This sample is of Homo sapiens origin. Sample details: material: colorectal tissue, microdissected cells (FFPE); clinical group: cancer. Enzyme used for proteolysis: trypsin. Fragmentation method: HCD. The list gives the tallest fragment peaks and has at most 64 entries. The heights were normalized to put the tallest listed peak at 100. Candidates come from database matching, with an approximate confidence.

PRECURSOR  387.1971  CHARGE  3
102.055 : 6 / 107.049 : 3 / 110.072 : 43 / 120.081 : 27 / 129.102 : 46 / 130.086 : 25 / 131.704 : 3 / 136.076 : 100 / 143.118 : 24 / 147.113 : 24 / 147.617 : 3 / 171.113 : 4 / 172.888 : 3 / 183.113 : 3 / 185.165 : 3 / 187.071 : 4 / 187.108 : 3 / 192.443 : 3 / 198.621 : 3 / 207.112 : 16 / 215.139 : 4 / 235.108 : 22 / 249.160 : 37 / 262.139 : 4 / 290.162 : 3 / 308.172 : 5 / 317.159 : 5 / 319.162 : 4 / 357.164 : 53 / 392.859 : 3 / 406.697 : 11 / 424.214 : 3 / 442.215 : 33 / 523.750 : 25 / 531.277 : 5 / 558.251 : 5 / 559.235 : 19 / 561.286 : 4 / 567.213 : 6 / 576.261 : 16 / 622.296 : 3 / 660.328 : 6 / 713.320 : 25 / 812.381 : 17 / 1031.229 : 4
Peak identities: y1 +K (147.113); y2 +N[Deamidated] (262.139); y3 +G (319.162); y5 +QE (576.261); y6 +H (713.320); y6++ (357.164); y7 +V (812.381); y7++ (406.697); y8++ +A (442.215); y9++ +Y (523.750); y1-H2O (129.102); y1-NH3 (130.086); y5-H2O (558.251); y5-NH3 (559.235); a2 (249.160); int AV-CO (143.118); int AV (171.113); int EG (187.071); int YA-CO (207.112); int YA (235.108); int AVH (308.172); imm. E (102.055); imm. H (110.072); imm. Y (136.076)
Sequences that fit:
1) LYAVHQEGN[Deamidated]K - very strong
Modified residues: deamidation on N9
Theoretical neutral mass: 1158.5669 Da
Bonds covered: 8 of 9
Source protein: T-complex protein 1 subunit theta (CCT8, P50990)
Protein positions: 467-476
Organism: Homo sapiens